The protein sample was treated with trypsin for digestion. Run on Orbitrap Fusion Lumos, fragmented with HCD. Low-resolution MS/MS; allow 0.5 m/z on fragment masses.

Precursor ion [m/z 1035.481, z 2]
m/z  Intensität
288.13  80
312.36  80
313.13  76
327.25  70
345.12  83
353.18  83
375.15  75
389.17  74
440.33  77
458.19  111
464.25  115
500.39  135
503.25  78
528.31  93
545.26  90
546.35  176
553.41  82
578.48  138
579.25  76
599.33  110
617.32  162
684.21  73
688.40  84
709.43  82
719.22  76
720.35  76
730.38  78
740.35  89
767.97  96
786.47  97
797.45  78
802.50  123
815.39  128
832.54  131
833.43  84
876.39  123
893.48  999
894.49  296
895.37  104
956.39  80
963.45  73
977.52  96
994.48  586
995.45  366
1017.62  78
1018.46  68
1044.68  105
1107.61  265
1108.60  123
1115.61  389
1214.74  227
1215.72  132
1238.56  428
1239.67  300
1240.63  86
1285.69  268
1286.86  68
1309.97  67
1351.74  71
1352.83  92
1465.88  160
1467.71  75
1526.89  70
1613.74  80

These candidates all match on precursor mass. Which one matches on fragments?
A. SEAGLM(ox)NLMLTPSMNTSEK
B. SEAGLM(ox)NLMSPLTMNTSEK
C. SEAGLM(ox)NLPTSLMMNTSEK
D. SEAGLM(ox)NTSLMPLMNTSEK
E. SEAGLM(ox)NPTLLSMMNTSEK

A, sequence SEAGLM(ox)NLMLTPSMNTSEK. Totals of matched b and y ions: 15 for A, 13 for B, 11 for C, 9 for D and 9 for E.

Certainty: 0.99
Peaks accounted for:
893.48  y8
994.48  y9
1238.56  y11
995.45  y9 13C
1239.67  y11 13C
894.49  y8 13C
1107.61  y10
1465.88  y13
578.48  y5
832.54  b8
815.39  b8-NH3
876.39  y8-NH3
1108.60  y10 13C
464.25  y4
458.19  b5
977.52  y9-NH3
833.43  b8 13C
345.12  b4
709.43  y6
288.13  b3
440.33  b5-H2O
719.22  b7
963.45  b9
1351.74  y12
327.25  b4-H2O